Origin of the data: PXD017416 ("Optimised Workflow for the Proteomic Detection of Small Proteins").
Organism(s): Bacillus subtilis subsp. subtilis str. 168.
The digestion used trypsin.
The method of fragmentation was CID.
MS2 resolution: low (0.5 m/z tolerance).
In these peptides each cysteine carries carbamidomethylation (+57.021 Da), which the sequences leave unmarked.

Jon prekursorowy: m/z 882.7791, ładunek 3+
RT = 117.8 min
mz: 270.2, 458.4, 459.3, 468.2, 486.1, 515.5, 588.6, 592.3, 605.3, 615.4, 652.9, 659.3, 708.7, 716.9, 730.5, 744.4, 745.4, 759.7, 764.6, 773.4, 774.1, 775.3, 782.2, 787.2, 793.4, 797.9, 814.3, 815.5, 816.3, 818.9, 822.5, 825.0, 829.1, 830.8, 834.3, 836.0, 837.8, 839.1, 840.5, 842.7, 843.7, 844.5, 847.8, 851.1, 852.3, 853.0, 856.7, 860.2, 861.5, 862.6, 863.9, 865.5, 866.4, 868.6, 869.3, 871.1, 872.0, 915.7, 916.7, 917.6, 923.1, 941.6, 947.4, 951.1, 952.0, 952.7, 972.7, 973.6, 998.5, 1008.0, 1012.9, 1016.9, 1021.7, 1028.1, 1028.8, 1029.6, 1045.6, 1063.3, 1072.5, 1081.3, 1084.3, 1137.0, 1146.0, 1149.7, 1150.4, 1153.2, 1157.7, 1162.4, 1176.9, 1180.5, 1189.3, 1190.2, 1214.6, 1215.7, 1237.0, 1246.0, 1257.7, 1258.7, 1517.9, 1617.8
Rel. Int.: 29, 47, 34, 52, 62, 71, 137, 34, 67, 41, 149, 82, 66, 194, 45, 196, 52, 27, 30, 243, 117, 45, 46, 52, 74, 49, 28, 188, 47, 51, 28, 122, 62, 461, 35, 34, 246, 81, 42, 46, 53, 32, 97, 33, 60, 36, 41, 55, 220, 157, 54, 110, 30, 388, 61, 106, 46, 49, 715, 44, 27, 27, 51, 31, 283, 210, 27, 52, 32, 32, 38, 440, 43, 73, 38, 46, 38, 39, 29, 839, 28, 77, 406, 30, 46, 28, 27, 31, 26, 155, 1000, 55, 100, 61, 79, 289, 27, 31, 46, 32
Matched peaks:
ion	m/z
y5	605.3
y9	1029.6
y11++	652.9
y12++	716.9
y13++	773.4
y14++	837.8
y16++	916.7
y17++	952.0
y18++	1016.9
y19++	1081.3
y20++	1146.0
y21++	1189.3
y22++	1246.0
y22+++	830.8
b2	270.2
b5	615.4
b6	744.4
b7	815.5
b9	973.6
b11	1214.6
b14	1617.8
b18++	1021.7
y22-H2O+++	825.0
b4-H2O	468.2
b8-H2O	868.6
y21-H2O++ or y21-NH3++	1180.5
b6 M+1	745.4
b7 M+1	816.3
b11 M+1	1215.7
Assignment: [Carbamyl]-LLSEEEAASQIQQFNPGRTPYPK
Certainty: 85%
Mods: carbamylation on the N-terminus
Chemical formula: C116H180N32O39
Theoretical neutral mass: 2645.3085 Da
Backbone bonds with an ion: 13 of 22
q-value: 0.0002
Measured neutral mass: 2645.315 Da
Order not fixed by the main ion series: A8-S9, Q13-F14, N15-R18, T19-K23